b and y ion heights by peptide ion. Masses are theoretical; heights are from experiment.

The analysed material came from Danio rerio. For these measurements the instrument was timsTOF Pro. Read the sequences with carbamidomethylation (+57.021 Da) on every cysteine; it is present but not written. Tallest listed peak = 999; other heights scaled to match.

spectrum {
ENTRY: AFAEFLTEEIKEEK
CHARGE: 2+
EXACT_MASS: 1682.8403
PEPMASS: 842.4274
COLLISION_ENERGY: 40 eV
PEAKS
1265.662  270 = y10
1118.594  118 = y9
1038.478  282 = b9
1005.510  106 = y8
904.462  329 = y7
780.393  482 = b7
775.420  999 = y6
646.377  517 = y5
566.261  505 = b5
533.293  635 = y4
419.193  411 = b4
}

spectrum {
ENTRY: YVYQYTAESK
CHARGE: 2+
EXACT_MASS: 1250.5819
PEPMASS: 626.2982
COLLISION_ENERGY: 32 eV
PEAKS
1088.526  274 = y9
989.457  664 = y8
826.394  274 = y7
818.372  39 = b6
698.336  999 = y6
554.261  482 = b4
535.272  560 = y5
434.225  274 = y4
426.202  174 = b3
363.187  217 = y3
263.139  187 = b2
234.145  256 = y2
}

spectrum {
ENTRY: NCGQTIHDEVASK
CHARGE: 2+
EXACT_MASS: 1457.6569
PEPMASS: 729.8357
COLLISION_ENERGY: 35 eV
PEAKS
1312.559  130 = b12
1225.527  337 = b11
1184.591  456 = y11
1154.490  239 = b10
1127.569  456 = y10
1055.421  119 = b9
999.511  445 = y9
926.378  684 = b8
898.463  771 = y8
811.352  445 = b7
785.379  977 = y7
674.293  304 = b6
648.320  988 = y6
561.209  391 = b5
533.293  467 = y5
460.161  500 = b4
404.250  119 = y4
332.102  586 = b3
305.182  999 = y3
275.081  445 = b2
234.145  271 = y2
}

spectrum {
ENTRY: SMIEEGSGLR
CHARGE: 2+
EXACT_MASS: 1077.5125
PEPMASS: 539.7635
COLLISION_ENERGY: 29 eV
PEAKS
991.488  76 = y9
860.447  627 = y8
747.363  769 = y7
618.321  999 = y6
590.249  208 = b5
489.278  495 = y5
461.206  110 = b4
432.257  224 = y4
345.224  142 = y3
332.164  132 = b3
288.203  126 = y2
219.080  35 = b2
}

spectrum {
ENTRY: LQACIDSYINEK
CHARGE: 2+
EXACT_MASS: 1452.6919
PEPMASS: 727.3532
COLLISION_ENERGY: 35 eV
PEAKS
1340.615  180 = y11
1212.557  839 = y10
1141.519  240 = y9
981.489  819 = y8
868.405  699 = y7
788.361  480 = b7
753.378  899 = y6
701.329  220 = b6
666.346  440 = y5
586.302  400 = b5
503.282  460 = y4
473.218  659 = b4
390.198  759 = y3
313.187  799 = b3
276.155  180 = y2
242.150  999 = b2
}

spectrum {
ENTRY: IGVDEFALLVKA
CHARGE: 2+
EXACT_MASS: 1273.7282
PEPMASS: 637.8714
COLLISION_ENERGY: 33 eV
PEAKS
1161.651  208 = y11
1104.630  44 = y10
1057.593  44 = b10
1005.562  999 = y9
958.524  208 = b9
890.535  514 = y8
845.440  33 = b8
761.492  579 = y7
732.356  80 = b7
661.319  193 = b6
614.424  237 = y6
543.386  146 = y5
514.251  244 = b5
430.302  95 = y4
385.208  215 = b4
317.218  215 = y3
218.150  33 = y2
}